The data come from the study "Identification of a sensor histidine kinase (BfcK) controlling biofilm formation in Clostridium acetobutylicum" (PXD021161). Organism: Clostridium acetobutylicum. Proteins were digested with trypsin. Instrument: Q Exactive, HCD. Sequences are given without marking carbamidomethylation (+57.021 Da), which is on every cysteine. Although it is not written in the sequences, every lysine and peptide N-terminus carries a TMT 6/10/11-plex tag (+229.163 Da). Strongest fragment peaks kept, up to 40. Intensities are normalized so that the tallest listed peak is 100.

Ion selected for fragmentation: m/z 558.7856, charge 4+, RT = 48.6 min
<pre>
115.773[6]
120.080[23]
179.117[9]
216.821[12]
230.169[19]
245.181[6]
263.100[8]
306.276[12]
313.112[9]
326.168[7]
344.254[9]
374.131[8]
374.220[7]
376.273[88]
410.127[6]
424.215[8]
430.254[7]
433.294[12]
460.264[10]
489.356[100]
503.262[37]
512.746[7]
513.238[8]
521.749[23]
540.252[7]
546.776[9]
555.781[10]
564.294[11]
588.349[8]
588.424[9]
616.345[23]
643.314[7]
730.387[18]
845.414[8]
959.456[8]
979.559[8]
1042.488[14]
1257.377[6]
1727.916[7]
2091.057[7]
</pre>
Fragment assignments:
y1 +K: 376.27
y2 +L: 489.36
y2++: 245.18
y3 +V: 588.42
y6 +EFD: 979.56
b2 +GS: 374.22
b3 +E: 503.26
b4 +I: 616.35
b5 +N: 730.39
b6 +D: 845.41
b7 +N: 959.46
y8-H3PO4++: 588.35
b8-H3PO4: 1042.49
internal-FD: 263.10
imm F: 120.08
tag ion: 230.17
Putative peptide: GSEINDNT[+79.9663]IEFDVLK
Confidence: almost certain
Lower-ranked matches: none found
Monoisotopic mass: 2231.1128 Da | Error: +0.2 ppm | Matched intensity: 64% | Backbone bonds with an ion: 10 of 14 | From protein: UPF0297 protein CA_C1679 (CA_C1679, Q97IG2) | Species: Clostridium acetobutylicum